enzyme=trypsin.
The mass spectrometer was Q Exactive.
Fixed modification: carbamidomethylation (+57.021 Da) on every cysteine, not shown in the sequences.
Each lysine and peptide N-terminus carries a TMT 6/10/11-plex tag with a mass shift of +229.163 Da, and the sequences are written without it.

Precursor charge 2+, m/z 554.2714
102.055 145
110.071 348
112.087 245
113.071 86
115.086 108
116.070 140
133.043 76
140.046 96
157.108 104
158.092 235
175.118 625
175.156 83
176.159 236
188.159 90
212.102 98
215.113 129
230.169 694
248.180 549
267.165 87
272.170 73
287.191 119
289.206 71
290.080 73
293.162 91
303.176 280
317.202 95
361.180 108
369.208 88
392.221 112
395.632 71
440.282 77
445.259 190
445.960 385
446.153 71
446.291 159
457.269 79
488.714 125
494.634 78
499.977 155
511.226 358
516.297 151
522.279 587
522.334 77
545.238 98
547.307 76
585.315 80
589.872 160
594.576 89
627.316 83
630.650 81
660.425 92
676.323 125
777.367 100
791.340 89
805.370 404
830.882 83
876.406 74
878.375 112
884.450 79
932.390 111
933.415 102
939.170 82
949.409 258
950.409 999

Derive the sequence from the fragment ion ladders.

Precursor (2+) at m/z 554.2714: neutral mass 1106.528 Da.

The y series is read from the C-terminus and starts from water plus a proton (19.018):
y1 175.118: +156.100 = R
y? 303.176: +128.058 = maybe Q, or A + G; order not shown
y? 791.340: +488.164 = a gap (residues unknown)
Beyond the last y ion, up to the whole peptide (MH+): 316.20 = S with the terminal +229.16

From a start of one proton (1.007), the b ions read from the N-terminal end:
b1 317.202: +316.195 = S with the terminal +229.16
b2 445.259: +128.057 = Q
b3 516.297: +71.038 = A
b4 676.323: +160.026 = C(+57.02)
b5 805.370: +129.047 = E
b6 876.406: +71.036 = A
MH+ minus water minus the last b ion: 213.12 = maybe G + R, or N + V; order not shown

From b 876.406, y 175.118 and the neutral mass: 57.02 = G

The match is the peptide SQACEAGR. Its calculated mass is 1106.534 Da.

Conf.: 0.90
Fragment annotation: 102.055 is immonium E | 112.087 is immonium R-17 | 133.043 is immonium C(cam) | 157.108 is y1-18 | 158.092 is y1-17 | 175.118 is y1 | 215.113 is y2-17 | 230.169 is tag ion | 289.206 is a1 | 303.176 is y3 | 317.202 is b1 | 445.259 is b2 | 516.297 is b3 | 676.323 is b4 | 791.340 is y7 | 805.370 is b5 | 876.406 is b6